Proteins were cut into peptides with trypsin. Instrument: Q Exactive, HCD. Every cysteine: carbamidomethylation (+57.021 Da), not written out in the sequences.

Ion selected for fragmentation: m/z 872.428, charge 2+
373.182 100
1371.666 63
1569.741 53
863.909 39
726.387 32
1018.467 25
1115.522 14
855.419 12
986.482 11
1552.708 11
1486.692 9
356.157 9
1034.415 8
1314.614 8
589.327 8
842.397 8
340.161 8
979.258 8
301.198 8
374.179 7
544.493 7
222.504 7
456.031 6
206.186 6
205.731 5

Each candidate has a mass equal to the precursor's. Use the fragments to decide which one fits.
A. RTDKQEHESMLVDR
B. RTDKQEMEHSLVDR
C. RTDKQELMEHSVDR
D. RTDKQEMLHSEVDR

B fits best.

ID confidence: 0.99
Ion assignments:
589.327 y5
726.387 y6
855.419 y7
986.482 y8
1115.522 y9
1371.666 y11
1486.692 y12
373.182 b3
1018.467 b8
1569.741 b13
356.157 b3-NH3
1552.708 b13-NH3
863.909 precursor-NH3++